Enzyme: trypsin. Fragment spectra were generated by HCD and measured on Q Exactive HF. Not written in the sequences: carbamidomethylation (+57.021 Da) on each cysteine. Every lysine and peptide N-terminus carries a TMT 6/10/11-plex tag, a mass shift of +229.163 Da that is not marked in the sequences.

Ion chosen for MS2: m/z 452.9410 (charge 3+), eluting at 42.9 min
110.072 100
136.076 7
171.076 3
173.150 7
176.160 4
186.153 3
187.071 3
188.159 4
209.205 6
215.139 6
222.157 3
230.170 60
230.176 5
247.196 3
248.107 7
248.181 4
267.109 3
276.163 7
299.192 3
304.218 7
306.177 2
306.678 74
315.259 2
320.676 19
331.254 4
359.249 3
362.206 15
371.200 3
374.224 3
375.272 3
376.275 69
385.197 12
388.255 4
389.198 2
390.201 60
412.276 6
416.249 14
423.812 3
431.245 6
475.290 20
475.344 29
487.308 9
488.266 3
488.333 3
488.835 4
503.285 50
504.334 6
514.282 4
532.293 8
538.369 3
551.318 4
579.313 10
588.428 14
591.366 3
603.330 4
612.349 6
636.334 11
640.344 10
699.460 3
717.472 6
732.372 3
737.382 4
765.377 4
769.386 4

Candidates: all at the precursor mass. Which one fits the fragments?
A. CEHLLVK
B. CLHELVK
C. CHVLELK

B

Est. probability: 0.99
Ion assignments: immonium H (110.072), whole tag (230.170), internal-HE (267.109), b3²⁺ (320.676), y1-NH3 (359.249), a1 (362.206), y1 (376.275), b4²⁺ (385.197), b1 (390.201), a2 (475.290), y2 (475.344), b2 (503.285), y3 (588.428), a3 (612.349), b3 (640.344), y4-H2O (699.460), y4 (717.472), b4 (769.386)
Looks chimeric with: GSGTAEVELKK [z=4] - b2 (374.224), b3 (431.245), b4 (532.293), b5 (603.330), b6 (732.372)